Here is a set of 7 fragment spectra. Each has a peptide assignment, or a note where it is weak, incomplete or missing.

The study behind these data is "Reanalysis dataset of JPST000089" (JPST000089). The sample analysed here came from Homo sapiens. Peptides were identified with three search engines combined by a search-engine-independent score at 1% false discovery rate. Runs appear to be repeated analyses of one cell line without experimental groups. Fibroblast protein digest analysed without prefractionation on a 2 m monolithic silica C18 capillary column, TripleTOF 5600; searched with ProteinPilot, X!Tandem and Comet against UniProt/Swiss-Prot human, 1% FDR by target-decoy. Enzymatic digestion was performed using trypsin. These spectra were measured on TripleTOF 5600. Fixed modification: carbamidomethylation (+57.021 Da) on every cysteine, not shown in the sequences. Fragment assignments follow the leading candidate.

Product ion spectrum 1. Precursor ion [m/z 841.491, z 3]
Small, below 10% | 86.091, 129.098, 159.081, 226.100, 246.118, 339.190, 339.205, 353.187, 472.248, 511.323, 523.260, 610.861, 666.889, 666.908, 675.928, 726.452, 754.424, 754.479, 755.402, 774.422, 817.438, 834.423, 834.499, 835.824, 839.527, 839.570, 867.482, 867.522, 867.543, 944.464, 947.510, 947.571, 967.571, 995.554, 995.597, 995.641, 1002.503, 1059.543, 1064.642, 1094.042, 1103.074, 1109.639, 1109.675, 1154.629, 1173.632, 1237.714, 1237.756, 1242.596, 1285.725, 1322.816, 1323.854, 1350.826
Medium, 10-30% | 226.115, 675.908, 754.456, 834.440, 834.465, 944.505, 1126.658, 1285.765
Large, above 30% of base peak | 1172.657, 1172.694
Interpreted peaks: 523.260 (y4), 834.440 (y7), 1172.657 (y10), 1285.725 (y11), 754.424 (b6), 867.522 (b7), 995.597 (b8), 1109.639 (b9), 1237.714 (b10), 1350.826 (b11), 675.908 (b11++), 1154.629 (y10-H2O), 610.861 (b10-NH3++), 666.908 (b11-H2O++), 839.527 (a7), 1322.816 (a11), 835.824 (prec-NH3+++), 339.205 (internal LPQ)
Leading candidate: QRLLGWIQNKLPQLPITNFSR 0.90
Bond coverage: 8 of 20
From protein: Filamin-A (FLNA, P21333)
Location: 170-190
Organism: Homo sapiens
Neutral mass: 2521.451 Da
Residues whose order the peaks leave open: Q1-W6, P12-L14, P15-T17, N18-R21

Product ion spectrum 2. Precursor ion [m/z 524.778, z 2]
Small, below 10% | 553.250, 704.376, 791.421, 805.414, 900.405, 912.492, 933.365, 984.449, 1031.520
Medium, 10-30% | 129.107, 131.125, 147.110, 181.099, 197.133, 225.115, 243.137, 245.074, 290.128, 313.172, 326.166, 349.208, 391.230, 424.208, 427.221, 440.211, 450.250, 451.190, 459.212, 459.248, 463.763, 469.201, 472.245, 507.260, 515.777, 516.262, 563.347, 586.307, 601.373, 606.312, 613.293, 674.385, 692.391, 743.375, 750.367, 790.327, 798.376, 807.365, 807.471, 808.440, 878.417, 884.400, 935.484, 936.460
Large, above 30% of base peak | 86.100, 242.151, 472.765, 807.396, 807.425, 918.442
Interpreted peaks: 147.110 (y1), 349.208 (y3), 450.250 (y4), 563.347 (y5), 692.391 (y6), 807.396 (y7), 935.484 (y8), 242.151 (b2), 674.385 (y6-H2O), 918.442 (y8-NH3), 469.201 (b4-NH3), 515.777 (prec-H2O++), 516.262 (prec-NH3++), 459.212 (internal DELT)
Leading candidate: LQDELTTTK 0.99
Bond coverage: 7 of 8
From protein: Protein phosphatase 1 regulatory subunit 21 (PPP1R21, Q6ZMI0)
Location: 727-735
Organism: Homo sapiens
Neutral mass: 1047.541 Da
Residues whose order the peaks leave open: none

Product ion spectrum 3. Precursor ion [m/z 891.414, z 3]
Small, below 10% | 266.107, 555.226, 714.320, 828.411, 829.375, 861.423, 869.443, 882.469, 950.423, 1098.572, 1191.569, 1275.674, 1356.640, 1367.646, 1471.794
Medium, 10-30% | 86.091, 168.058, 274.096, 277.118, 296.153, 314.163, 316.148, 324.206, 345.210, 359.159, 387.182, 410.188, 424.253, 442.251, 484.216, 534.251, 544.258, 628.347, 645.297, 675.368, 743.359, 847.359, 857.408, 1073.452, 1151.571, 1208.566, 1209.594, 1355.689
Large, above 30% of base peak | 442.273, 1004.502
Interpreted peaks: 345.210 (y3), 442.273 (y4), 743.359 (y7), 857.408 (y8), 1208.566 (y11), 359.159 (b4), 645.297 (b7), 847.359 (b9), 424.253 (y4-H2O), 714.320 (b8-H2O)
Leading candidate: [Acetyl]-ASTGSQASDIDEIFGFFNDGEPPTK 0.90
Bond coverage: 8 of 24
From protein: Protein FAM118B (FAM118B, Q9BPY3)
Location: 2-26
Organism: Homo sapiens
Neutral mass: 2671.220 Da
Residues whose order the peaks leave open: A1-G4, S5-A7, S8-D9, I10-F14, G15-F17, D19-E21, P23-K25

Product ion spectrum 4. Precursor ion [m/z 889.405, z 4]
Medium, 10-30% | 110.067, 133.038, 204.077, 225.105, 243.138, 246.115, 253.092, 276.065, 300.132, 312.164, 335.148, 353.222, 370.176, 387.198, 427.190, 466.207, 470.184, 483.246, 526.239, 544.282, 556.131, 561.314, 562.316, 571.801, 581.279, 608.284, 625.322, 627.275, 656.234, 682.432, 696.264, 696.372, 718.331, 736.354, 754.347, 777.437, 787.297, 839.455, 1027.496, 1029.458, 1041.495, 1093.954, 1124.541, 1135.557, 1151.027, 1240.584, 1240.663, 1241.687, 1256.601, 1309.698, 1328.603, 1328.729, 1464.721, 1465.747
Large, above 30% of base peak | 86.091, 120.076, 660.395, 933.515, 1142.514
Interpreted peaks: 561.314 (y4), 660.395 (y5), 933.515 (y7), 1464.721 (y12), 1029.458 (y17++), 1093.954 (y18++), 243.138 (b2), 754.347 (b6), 1027.496 (b8), 1142.514 (b9), 544.282 (y4-NH3), 736.354 (b6-H2O)
Leading candidate: ELLCHTLCDILESACCDHSGSYCLVSWLR 0.90
Bond coverage: 10 of 28
From protein: Ubiquitin carboxyl-terminal hydrolase MINDY-3 (MINDY3, Q9H8M7)
Location: 84-112
Organism: Homo sapiens
Neutral mass: 3553.591 Da
Residues whose order the peaks leave open: E1-L2, L3-T6, L7-C8, S13-D17, H18-Y22, C23-L24, S26-R29

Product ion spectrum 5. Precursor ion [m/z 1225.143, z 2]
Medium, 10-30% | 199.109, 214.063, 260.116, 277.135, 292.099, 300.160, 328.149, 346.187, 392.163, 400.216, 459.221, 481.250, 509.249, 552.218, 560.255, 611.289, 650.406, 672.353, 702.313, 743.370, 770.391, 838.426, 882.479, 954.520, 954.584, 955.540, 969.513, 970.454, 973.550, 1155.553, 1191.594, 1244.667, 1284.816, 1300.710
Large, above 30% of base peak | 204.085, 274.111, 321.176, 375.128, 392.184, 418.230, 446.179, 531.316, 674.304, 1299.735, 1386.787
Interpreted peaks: 321.176 (y3), 418.230 (y4), 531.316 (y5), 954.520 (y8), 392.184 (b3), 400.216 (y4-H2O)
Leading candidate: IYDLCVDALSPTFYFLLPSSK 0.90
Bond coverage: 5 of 20
From protein: E3 ubiquitin-protein ligase UBR4 (UBR4, Q5T4S7)
Location: 2025-2045
Organism: Homo sapiens
Neutral mass: 2448.271 Da
Residues whose order the peaks leave open: I1-D3, L4-F13, Y14-L16, S19-K21

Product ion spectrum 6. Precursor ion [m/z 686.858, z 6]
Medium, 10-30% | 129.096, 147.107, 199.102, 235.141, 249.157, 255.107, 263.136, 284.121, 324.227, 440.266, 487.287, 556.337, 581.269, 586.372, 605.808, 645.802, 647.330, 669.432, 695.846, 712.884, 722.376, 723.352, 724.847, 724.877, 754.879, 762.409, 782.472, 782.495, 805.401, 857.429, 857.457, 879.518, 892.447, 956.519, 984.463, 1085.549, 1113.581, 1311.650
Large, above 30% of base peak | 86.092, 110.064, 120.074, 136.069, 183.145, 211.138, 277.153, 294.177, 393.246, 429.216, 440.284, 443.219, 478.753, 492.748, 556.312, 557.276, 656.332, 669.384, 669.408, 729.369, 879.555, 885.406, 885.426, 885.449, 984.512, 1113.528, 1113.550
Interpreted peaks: 712.884 (y11++), 1113.550 (b12), 1311.650 (b14)
Leading candidate: APPPPPVSSGEPPTLGENPDGLSQEQLEHRERSLQTLR 0.60; anything else 0.40
Neutral mass: 4115.104 Da

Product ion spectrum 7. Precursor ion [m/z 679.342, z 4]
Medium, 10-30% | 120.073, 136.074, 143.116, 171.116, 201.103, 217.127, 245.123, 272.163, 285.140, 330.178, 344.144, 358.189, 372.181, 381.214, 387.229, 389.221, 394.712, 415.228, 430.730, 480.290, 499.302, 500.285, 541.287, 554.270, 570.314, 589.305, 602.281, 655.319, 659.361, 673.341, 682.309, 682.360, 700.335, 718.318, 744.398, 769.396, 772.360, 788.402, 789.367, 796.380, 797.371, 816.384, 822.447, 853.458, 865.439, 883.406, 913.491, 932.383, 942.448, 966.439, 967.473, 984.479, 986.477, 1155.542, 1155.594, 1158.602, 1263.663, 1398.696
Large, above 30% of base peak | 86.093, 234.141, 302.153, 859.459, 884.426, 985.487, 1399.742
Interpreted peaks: 234.141 (y2), 865.439 (y15++), 372.181 (b3), 700.335 (b7), 884.426 (b9), 985.487 (b10), 796.380 (b15++), 883.406 (b17++), 967.473 (b10-H2O), 86.093 (Imm-L/I)
Leading candidate: EEIAVGTPSTLKSMM[Oxidation]SSSIWESLSK 0.25; EEIAVGTPSTLKSM[Oxidation]MSSSIWESLSK 0.20; anything else 0.55
Localization is not certain.
Neutral mass: 2713.339 Da